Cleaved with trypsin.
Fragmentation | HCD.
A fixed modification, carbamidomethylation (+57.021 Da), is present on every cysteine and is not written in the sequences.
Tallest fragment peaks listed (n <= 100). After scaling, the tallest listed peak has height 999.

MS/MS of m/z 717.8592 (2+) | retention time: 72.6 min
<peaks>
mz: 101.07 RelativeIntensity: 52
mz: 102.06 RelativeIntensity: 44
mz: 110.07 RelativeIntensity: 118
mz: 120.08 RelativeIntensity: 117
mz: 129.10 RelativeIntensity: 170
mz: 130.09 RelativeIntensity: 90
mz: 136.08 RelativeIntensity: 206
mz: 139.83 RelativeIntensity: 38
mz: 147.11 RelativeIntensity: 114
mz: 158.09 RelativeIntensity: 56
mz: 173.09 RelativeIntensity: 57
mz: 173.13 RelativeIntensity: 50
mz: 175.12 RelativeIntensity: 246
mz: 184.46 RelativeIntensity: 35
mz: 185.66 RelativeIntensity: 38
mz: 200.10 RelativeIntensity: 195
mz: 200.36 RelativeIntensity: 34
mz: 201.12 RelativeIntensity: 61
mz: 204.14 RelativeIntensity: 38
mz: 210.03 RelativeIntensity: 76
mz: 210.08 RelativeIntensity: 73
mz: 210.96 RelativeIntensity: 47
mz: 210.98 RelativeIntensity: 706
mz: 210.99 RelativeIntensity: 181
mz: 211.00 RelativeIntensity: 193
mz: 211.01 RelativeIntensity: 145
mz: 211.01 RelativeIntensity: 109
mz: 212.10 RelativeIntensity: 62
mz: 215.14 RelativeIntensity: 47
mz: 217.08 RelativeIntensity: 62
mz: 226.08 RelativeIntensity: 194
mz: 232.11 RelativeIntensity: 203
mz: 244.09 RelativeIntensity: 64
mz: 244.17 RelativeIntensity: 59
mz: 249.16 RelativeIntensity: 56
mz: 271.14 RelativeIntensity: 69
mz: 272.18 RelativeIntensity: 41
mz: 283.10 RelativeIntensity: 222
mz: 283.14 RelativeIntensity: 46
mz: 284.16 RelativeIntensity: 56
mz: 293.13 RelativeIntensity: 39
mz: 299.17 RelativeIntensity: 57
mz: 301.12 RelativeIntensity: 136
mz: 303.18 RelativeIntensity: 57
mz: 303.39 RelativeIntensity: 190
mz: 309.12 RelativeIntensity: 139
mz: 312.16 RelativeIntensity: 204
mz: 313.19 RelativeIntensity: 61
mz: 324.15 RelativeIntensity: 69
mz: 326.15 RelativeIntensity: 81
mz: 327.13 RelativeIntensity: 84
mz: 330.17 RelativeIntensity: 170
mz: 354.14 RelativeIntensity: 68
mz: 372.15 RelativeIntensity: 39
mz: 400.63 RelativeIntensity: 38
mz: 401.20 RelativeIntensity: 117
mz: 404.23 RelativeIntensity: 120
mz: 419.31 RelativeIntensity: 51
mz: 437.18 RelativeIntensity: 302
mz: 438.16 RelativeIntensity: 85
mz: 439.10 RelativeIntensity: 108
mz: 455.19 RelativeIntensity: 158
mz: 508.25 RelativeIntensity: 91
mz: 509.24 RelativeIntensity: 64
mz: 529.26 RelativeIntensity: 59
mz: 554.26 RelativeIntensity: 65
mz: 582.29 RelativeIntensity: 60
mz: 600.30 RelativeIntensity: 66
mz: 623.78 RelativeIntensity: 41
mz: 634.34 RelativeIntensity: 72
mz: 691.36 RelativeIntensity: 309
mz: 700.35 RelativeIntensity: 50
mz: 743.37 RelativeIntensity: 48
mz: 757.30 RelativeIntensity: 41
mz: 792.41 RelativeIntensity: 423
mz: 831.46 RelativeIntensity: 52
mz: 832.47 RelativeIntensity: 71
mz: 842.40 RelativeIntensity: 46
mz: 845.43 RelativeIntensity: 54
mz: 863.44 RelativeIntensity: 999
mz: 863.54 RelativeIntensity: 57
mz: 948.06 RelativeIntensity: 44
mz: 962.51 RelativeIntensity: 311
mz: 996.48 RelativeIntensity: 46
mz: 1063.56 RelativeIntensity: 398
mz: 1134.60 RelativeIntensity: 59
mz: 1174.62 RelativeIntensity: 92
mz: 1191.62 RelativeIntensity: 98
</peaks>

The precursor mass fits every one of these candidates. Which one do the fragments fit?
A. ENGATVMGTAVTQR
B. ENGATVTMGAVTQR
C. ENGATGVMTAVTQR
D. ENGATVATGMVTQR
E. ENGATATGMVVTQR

(D)
Totals of matched b and y ions: 11 for A, 11 for B, 10 for C, 14 for D and 10 for E.

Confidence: 99%
Peak identities:
863.44 y8+
792.41 y7+
1063.56 y10+
962.51 y9+
691.36 y6+
175.12 y1+
283.10 b3-H2O+
226.08 b2-H2O+
455.19 b5-H2O+
301.12 b3+
404.23 y3+
1191.62 y12+
634.34 y5+
354.14 b4-H2O+
554.26 b6-H2O+
244.09 b2+
1134.60 y11+
303.18 y2+
158.09 y1-NH3+
845.43 y8-H2O+
101.07 Imm-Q
102.06 a1+
372.15 b4+